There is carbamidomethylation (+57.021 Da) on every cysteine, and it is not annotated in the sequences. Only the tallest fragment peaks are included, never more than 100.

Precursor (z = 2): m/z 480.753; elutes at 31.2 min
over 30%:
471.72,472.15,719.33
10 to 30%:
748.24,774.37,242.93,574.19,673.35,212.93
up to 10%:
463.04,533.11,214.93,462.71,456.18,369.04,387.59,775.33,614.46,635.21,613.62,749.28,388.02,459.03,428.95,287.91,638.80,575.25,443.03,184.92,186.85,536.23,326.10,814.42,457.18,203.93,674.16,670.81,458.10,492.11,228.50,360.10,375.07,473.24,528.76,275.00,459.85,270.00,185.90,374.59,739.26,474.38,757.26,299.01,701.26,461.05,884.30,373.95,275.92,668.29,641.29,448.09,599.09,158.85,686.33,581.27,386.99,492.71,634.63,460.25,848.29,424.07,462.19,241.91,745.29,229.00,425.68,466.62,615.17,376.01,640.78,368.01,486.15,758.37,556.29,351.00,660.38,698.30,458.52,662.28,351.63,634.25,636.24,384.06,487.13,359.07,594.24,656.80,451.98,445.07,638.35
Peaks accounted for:
y2 203.93
b3-H2O 270.00
y3 275.00
b3 287.91
b4-H2O 369.04
b4 386.99
parent-H2O++ 471.72
y6 574.19
y6 iso1 575.25
b7-H2O 668.29
y7 673.35
y7 iso1 674.16
b7 686.33
b8-H2O 739.26
y8 774.37
y8 iso1 775.33
b9 814.42
Proposed peptide: DATVDAIAGK (confidence 99%)
Modifications: none
Elemental formula: C40H69N11O16
Calculated mass: 959.4924 Da
Share of listed intensity explained: 33%
Backbone bonds with an ion: 6 of 9
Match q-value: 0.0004

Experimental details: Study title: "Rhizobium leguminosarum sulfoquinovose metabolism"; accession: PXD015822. The analysed material came from Rhizobium cf. leguminosarum. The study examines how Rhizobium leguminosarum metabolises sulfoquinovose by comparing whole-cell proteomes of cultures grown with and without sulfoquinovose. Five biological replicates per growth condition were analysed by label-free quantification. Recorded for this sample: material: whole cell lysate; treatment: sulfoquinovose. Digested with trypsin. Run on LTQ Orbitrap Elite, fragmented with CID. Fragment masses are of low resolution, good to about 0.5 m/z.